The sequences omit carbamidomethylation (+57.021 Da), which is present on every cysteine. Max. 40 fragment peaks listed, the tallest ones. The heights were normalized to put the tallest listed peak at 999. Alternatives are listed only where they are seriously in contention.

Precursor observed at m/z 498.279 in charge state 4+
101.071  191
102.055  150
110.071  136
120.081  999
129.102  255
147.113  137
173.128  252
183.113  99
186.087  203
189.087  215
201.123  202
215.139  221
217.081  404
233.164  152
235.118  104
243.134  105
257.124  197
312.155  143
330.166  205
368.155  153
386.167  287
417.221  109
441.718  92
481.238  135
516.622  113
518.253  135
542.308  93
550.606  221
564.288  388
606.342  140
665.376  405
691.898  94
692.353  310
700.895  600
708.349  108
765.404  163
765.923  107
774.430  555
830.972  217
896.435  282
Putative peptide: LSELFATQQLKDKVNQK - 0.90
Modifications: none; Formula: C88H148N24O28; Calculated mass: 1989.0895 Da; Share of listed intensity explained: 66%; Bond coverage: 6 of 16; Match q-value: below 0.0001; Precursor neutral mass: 1989.087 Da
Fragment ions: 147.11 is y1 | 665.38 is y11^2+ | 700.90 is y12^2+ | 774.43 is y13^2+ | 516.62 is y13^3+ | 830.97 is y14^2+ | 201.12 is b2 | 330.17 is b3 | 129.10 is y1-18 | 542.31 is y9-17^2+ | 606.34 is y10-17^2+ | 765.92 is y13-17^2+ | 183.11 is b2-18 | 312.16 is b3-18 | 173.13 is a2 | 189.09 is int(SE-28) | 215.14 is int(EL-28) | 217.08 is int(SE) | 243.13 is int(EL) | 257.12 is int(QQ) | 101.07 is imm. Q | 102.06 is imm. E | 120.08 is imm. F

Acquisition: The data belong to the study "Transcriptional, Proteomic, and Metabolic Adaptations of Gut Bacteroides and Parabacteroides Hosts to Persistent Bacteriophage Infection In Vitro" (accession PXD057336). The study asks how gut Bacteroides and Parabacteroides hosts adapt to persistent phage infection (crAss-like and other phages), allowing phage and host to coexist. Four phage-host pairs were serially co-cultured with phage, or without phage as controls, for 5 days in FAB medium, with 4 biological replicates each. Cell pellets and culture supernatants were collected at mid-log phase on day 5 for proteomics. Digest: trypsin. The peptide ions were fragmented by HCD; the mass spectrometer was Orbitrap Exploris 480.